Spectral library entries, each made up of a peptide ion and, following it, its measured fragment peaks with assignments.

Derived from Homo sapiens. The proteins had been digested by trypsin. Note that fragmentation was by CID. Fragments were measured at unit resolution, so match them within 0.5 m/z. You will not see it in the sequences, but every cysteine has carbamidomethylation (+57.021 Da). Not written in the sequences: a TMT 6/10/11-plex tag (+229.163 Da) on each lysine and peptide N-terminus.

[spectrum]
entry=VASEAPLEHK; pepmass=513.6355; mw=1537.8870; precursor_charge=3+
Product m/z | Intensity | label
183.08 | 530 | 
211.19 | 692 | 
226.15 | 551 | 
230.17 | 3198 | 
248.16 | 515 | 
249.03 | 478 | 
257.21 | 4011 | y2^2+
311.23 | 499 | 
312.84 | 2749 | 
321.90 | 1090 | y3^2+
329.27 | 409 | b1
339.20 | 386 | 
340.18 | 1653 | 
341.24 | 374 | 
344.36 | 817 | b5^2+
358.26 | 370 | y1-H2O
359.25 | 370 | 
375.39 | 373 | 
376.28 | 7909 | y1
377.19 | 1106 | y1 iso1
378.26 | 515 | 
383.23 | 441 | 
392.82 | 1793 | b6^2+
400.23 | 396 | b2
410.21 | 640 | 
417.85 | 779 | 
426.89 | 6581 | y5^2+
449.32 | 543 | b7^2+
453.39 | 881 | y6-H2O^2+
462.40 | 8183 | y6^2+
469.30 | 453 | 
487.24 | 433 | b3
495.27 | 2035 | y2-H2O
496.24 | 431 | 
497.27 | 611 | 
501.85 | 451 | 
504.54 | 2384 | 
505.34 | 1005 | 
507.70 | 2119 | precursor-H2O^3+
568.38 | 430 | 
582.43 | 2519 | b9^2+
591.49 | 1105 | 
598.20 | 378 | b4-H2O
616.32 | 6572 | b4
617.29 | 1850 | b4 iso1
624.47 | 1068 | 
642.26 | 3247 | y3
643.30 | 749 | y3 iso1
655.59 | 521 | 
660.26 | 442 | 
669.17 | 399 | 
686.39 | 378 | 
687.23 | 9999 | b5
688.30 | 3657 | b5 iso1
691.11 | 737 | 
692.07 | 522 | 
693.05 | 713 | 
755.24 | 1092 | y4
797.39 | 1123 | 
852.28 | 460 | y5
897.40 | 1514 | b7
898.47 | 439 | b7 iso1
1026.47 | 1990 | b8
1027.51 | 987 | b8 iso1
Match confidence: 99%